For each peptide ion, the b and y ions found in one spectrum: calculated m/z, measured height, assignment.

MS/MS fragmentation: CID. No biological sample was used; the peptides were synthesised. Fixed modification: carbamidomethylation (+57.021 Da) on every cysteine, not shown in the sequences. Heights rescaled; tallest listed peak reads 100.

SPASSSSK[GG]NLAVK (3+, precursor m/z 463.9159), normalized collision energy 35
147.113 12 = y1
185.092 16 = b2
246.181 12 = y2
256.129 11 = b3
317.218 21 = y3
343.161 8 = b4
393.745 40 = y6^2
423.701 5 = b8^2
430.193 16 = b5
437.261 24 = y7^2
480.723 16 = b9^2
517.225 5 = b6
524.293 19 = y9^2
537.265 8 = b10^2
544.345 31 = y5
567.809 86 = y10^2
572.783 13 = b11^2
603.328 100 = y11^2
604.257 61 = b7
622.318 18 = b12^2
651.854 27 = y12^2
786.483 3 = y6
846.395 1 = b8
873.515 2 = y7
960.438 2 = b9

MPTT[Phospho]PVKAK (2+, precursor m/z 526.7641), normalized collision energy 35
218.150 12 = y2
223.160 1 = y4^2
229.101 11 = b2
330.148 10 = b3
346.245 22 = y3
362.194 3 = y6^2
412.717 86 = y7^2
418.193 8 = b7^2
445.313 16 = y4
453.711 18 = b8^2
461.244 100 = y8^2
511.162 45 = b4
542.366 80 = y5
608.215 2 = b5
707.283 11 = b6
723.380 8 = y6
824.428 25 = y7
835.378 27 = b7
906.415 15 = b8
921.481 36 = y8

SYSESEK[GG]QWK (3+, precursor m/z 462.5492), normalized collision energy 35
251.103 9 = b2
333.192 3 = y2
352.198 2 = y4^2
524.757 1 = y7^2
568.273 100 = y8^2
649.804 2 = y9^2
703.389 1 = y4
919.463 1 = y6

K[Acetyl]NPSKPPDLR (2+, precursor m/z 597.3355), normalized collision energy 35
175.119 3 = y1
285.156 13 = b2
288.203 100 = y2
299.171 3 = y5^2
382.208 1 = b3
403.230 7 = y3
455.261 11 = y8^2
469.241 8 = b4
500.283 3 = y4
510.280 1 = b9^2
512.283 3 = y9^2
694.388 1 = b6
725.430 4 = y6
812.462 2 = y7
906.468 91 = b8
909.515 35 = y8
1019.552 2 = b9

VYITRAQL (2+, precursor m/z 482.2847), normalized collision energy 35
260.160 2 = y2
263.139 50 = b2
331.198 6 = y3
351.219 5 = y6^2
376.223 12 = b3
416.737 43 = b7^2
432.751 5 = y7^2
487.299 2 = y4
588.346 33 = y5
633.372 8 = b5
701.430 100 = y6
704.409 7 = b6
832.468 8 = b7
864.494 4 = y7

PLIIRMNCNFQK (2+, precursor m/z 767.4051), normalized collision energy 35
275.171 14 = y2
324.228 22 = b3
405.682 5 = y6^2
419.752 4 = b7^2
422.240 17 = y3
437.312 9 = b4
471.202 3 = y7^2
499.767 6 = b8^2
536.283 21 = y4
549.253 5 = y8^2
556.789 25 = b9^2
593.413 43 = b5
605.795 22 = y9^2
630.323 32 = b10^2
662.337 48 = y10^2
694.352 53 = b11^2
696.313 31 = y5
718.879 30 = y11^2
724.454 72 = b6
810.356 23 = y6
838.497 47 = b7
941.397 26 = y7
998.527 20 = b8
1097.498 23 = y8
1112.570 60 = b9
1210.582 22 = y9
1259.639 100 = b10
1323.666 9 = y10
1387.697 56 = b11

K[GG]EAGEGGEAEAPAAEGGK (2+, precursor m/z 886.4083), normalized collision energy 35
261.156 5 = y3
372.188 11 = b2
390.198 7 = y4
443.225 10 = b3
461.235 9 = y5
500.246 3 = b4
515.246 2 = y11^2
532.273 3 = y6
572.267 3 = y13^2
629.325 100 = y7
686.310 6 = b6
700.362 46 = y8
743.332 5 = b7
813.356 3 = b17^2
829.405 46 = y9
872.374 11 = b8
900.442 25 = y10
943.412 14 = b9
1029.485 8 = y11
1072.454 32 = b10
1086.506 14 = y12
1143.491 91 = b11
1240.544 1 = b12
1272.570 8 = y14
1311.581 7 = b13
1329.592 26 = y15
1382.618 12 = b14
1400.629 32 = y16
1511.661 14 = b15
1529.671 7 = y17
1568.682 1 = b16

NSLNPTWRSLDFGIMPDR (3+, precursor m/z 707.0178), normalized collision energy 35
259.623 2 = y4^2
290.146 1 = y2
315.166 9 = b3
316.165 3 = y5^2
344.676 2 = y6^2
387.199 15 = y3
418.210 3 = y7^2
429.209 14 = b4
475.724 3 = y8^2
485.249 2 = b8^2
518.239 40 = y4
526.262 3 = b5
528.765 8 = b9^2
532.266 2 = y9^2
575.782 3 = y10^2
585.307 13 = b10^2
627.310 6 = b6
631.323 17 = y5
642.820 22 = b11^2
653.832 13 = y11^2
688.345 47 = y6
716.354 5 = b12^2
744.865 10 = b13^2
746.872 6 = y12^2
797.396 8 = y13^2
801.407 31 = b14^2
813.389 3 = b7
835.413 15 = y7
845.922 100 = y14^2
866.927 8 = b15^2
902.944 74 = y15^2
915.454 2 = b16^2
950.440 19 = y8
959.486 37 = y16^2
969.490 6 = b8
972.967 3 = b17^2
1003.002 6 = y17^2
1056.522 3 = b9
1063.524 2 = y9
1150.556 2 = y10
1169.606 3 = b10
1284.633 2 = b11

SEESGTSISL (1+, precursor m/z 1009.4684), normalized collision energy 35
346.124 8 = b3
433.157 3 = b4
520.298 5 = y5
577.319 8 = y6
591.226 13 = b6
664.351 16 = y7
678.258 18 = b7
791.342 100 = b8
793.394 18 = y8
878.374 53 = b9

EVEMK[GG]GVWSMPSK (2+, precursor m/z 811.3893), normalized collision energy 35
234.145 2 = y2
331.198 71 = y3
358.161 5 = b3
394.684 3 = b6^2
444.218 3 = b7^2
462.238 24 = y4
489.201 2 = b4
549.270 45 = y5
567.292 7 = y9^2
632.812 33 = y10^2
694.820 3 = b11^2
697.334 29 = y11^2
731.339 20 = b5
735.349 80 = y6
746.868 11 = y12^2
788.361 3 = b6
834.418 11 = y7
887.429 17 = b7
891.439 100 = y8
1073.508 18 = b8
1133.577 23 = y9
1160.541 10 = b9
1264.618 14 = y10
1291.581 44 = b10
1388.634 1 = b11
1393.660 5 = y11
1475.666 2 = b12

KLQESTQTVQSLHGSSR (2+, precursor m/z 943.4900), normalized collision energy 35
349.183 4 = y3
370.245 3 = b3
406.204 35 = y4
436.223 3 = y8^2
499.287 4 = b4
536.281 6 = y10^2
543.263 67 = y5
586.320 8 = b5
600.310 1 = y11^2
656.347 26 = y6
672.362 1 = b12^2
687.367 7 = b6
694.350 3 = y13^2
740.891 3 = b13^2
743.379 88 = y7
758.871 3 = y14^2
769.402 3 = b14^2
815.426 24 = b7
822.900 7 = y15^2
871.438 100 = y8
879.442 69 = y16^2
916.473 24 = b8
970.506 51 = y9
1015.542 22 = b9
1071.554 61 = y10
1143.600 24 = b10
1199.613 44 = y11
1230.632 14 = b11
1300.660 31 = y12
1343.717 21 = b12
1387.692 36 = y13
1480.775 39 = b13
1516.735 28 = y14
1537.797 7 = b14
1624.829 4 = b15
1644.794 7 = y15
1711.861 6 = b16
1757.878 4 = y16

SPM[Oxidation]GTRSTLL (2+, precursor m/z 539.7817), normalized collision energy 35
185.092 2 = b2
245.186 12 = y2
323.652 1 = b6^2
332.127 1 = b3
374.222 2 = y7^2
389.149 3 = b4
417.692 13 = b8^2
433.266 6 = y4
447.739 21 = y8^2
474.234 100 = b9^2
490.197 5 = b5
496.266 34 = y9^2
589.367 5 = y5
646.298 7 = b6
690.414 4 = y6
733.330 4 = b7
747.436 28 = y7
834.377 20 = b8
894.471 11 = y8
947.461 11 = b9

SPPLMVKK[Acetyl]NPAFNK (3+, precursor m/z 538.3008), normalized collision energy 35
185.092 4 = b2
395.229 2 = b4
494.782 1 = y8^2
519.294 2 = b9^2
526.269 3 = b5
576.314 5 = y5
609.837 6 = y10^2
625.338 1 = b6
666.379 4 = y11^2
714.905 100 = y12^2

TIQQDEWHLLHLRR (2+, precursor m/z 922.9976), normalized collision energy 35
331.220 1 = y2
343.198 2 = b3
444.304 3 = y3
471.256 1 = b4
519.736 1 = b8^2
565.838 22 = y8^2
576.278 1 = b9^2
581.363 5 = y4
586.283 3 = b5
630.360 100 = y9^2
687.873 9 = y10^2
694.447 5 = y5
715.326 2 = b6
751.902 3 = y11^2
757.891 4 = b12^2
807.531 15 = y6
815.932 4 = y12^2
835.942 5 = b13^2
872.474 5 = y13^2
901.405 43 = b7
944.590 3 = y7
1038.464 9 = b8
1130.669 9 = y8
1151.548 12 = b9
1259.712 3 = y9
1264.632 12 = b10
1374.739 3 = y10
1401.691 5 = b11
1514.775 6 = b12
1670.876 17 = b13